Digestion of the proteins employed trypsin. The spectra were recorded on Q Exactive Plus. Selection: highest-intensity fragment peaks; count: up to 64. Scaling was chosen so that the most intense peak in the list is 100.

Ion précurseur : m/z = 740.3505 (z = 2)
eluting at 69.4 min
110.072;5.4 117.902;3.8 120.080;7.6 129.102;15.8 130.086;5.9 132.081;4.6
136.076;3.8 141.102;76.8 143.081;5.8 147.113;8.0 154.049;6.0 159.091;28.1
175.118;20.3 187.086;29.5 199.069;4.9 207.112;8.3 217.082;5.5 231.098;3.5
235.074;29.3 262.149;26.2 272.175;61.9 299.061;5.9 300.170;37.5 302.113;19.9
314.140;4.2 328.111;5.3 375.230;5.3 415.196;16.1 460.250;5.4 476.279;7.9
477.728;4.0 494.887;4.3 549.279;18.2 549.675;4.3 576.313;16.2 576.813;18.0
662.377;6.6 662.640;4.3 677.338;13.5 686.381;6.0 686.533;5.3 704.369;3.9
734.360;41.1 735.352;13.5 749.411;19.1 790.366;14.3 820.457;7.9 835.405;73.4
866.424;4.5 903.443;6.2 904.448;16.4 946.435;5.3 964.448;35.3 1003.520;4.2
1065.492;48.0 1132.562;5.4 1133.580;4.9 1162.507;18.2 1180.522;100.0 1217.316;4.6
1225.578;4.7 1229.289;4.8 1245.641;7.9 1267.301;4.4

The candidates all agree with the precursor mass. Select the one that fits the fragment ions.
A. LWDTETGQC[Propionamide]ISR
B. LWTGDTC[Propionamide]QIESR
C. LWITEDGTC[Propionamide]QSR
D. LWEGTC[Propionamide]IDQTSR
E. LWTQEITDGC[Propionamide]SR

Choice A, LWDTETGQC[Propionamide]ISR. The number of matched b and y ions is 12 for A, 4 for B, 4 for C, 4 for D and 4 for E.

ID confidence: 90%
Annotated peaks:
* 159.09 = imm W
* 175.12 = y1
* 199.07 = int(DT-H2O)
* 217.08 = int(DT)
* 231.10 = int(TE)
* 262.15 = y2
* 272.18 = a2
* 300.17 = b2
* 302.11 = int(WD)
* 375.23 = y3
* 415.20 = b3
* 549.28 = y4
* 677.34 = y5
* 734.36 = y6
* 835.41 = y7
* 946.44 = y8-H2O
* 964.45 = y8
* 1065.49 = y9
* 1162.51 = y10-H2O
* 1180.52 = y10